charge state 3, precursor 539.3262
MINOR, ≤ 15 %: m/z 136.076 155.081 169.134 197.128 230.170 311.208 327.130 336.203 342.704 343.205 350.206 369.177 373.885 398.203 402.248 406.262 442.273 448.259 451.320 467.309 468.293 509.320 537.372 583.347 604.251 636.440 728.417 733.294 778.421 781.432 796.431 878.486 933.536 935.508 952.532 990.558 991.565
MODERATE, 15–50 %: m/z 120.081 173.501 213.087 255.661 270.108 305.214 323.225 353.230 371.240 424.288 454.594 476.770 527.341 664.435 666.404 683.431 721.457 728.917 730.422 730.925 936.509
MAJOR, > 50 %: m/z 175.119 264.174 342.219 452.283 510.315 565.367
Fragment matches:
y1+ +R 175.119
y4+ +PVR 527.341
y4++ 264.174
y6+ +GV 683.431
y6++ 342.219
y8++ +PD 448.259
y9+ +G 952.532
y9++ 476.770
b1+ +[TMTpro]-F 452.283
b2+ +L 565.367
b3+ +V 664.435
b4+ +G 721.457
b6+ +PD 933.536
b7+ +G 990.558
y4-NH3+ 510.315
y4-NH3++ 255.661
y6-NH3+ 666.404
y7-NH3+ 781.432
y8-NH3+ 878.486
y9-NH3+ 935.508
a1+ 424.288
a2+ 537.372
a3+ 636.440
int GP 155.081
int VP-CO 169.134
int VP 197.128
int PD 213.087
int GPD 270.108
int GPDG 327.130
int PVR 353.230
int VGPD 369.177
F immonium 120.081
tag ion 305.214
y9-NH3+ isotope 936.509
b7+ isotope 991.565
Sequence: [TMTpro]-FLVGPDGVPVRR
Chance of being right: 0.99
Not ruled out: none found
Modifications: a TMTpro tag on the N-terminus | Molecular formula: C68[13C]7H123N19[15N]2O18 | Error: +2.3 ppm | Protein: Glutathione peroxidase 1 (Gpx1, P04041) | Location: 165-176

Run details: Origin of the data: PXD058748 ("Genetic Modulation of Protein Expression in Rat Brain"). The origin of the sample is Rattus norvegicus. Experimental condition: material: whole brain. The peptides result from digestion with trypsin. Instrument: Orbitrap Fusion, HCD.